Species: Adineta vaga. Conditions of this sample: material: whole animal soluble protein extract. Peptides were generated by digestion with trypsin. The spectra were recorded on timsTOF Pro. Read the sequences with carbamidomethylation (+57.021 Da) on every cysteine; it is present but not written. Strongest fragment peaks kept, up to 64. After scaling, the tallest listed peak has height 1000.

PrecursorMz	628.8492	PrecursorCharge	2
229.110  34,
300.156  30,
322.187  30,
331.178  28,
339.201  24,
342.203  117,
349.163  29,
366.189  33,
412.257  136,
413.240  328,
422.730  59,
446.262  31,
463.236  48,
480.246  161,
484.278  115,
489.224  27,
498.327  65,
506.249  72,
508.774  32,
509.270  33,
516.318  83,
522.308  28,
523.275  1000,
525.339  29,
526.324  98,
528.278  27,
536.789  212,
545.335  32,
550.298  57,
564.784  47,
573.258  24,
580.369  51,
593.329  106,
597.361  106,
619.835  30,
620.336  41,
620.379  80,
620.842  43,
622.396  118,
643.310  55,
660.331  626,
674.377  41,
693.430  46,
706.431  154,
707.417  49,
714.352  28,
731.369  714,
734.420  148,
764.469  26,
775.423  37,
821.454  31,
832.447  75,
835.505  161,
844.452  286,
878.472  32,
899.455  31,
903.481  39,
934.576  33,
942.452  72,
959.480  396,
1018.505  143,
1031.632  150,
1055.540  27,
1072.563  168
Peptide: ALIN[Deamidated]IAHPNHR
ID confidence: 99%
Could also be: n/a
Mods: deamidation on N4 | Chemical formula: C55H89N19O15 | Calculated monoisotopic mass: 1255.6786 Da | Explained intensity: 73% | Cleavages seen: 7 of 10 | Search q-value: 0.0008 | Precursor neutral mass: 1255.684 Da
Fragment ions: internal-N[Deamidated]IA = 300.16, internal-IAH = 322.19, internal-LIN[Deamidated] = 342.20, internal-HPN = 349.16, y6++ = 366.19, b4 = 413.24, y7++ = 422.73, y8++ = 480.25, a5 = 498.33, y4-NH3 = 506.25, y4 = 523.28, b5 = 526.32, y9-NH3++ = 528.28, y9++ = 536.79, y10++ = 593.33, b6 = 597.36, precursor-H2O++ = 619.84, precursor-NH3++ = 620.34, precursor-NH3++ isotope = 620.84, y5-NH3 = 643.31, y5 = 660.33, a7 = 706.43, y6-NH3 = 714.35, y6 = 731.37, b7 = 734.42, y7 = 844.45, y8-NH3 = 942.45, y8 = 959.48, y9-NH3 = 1055.54, y9 = 1072.56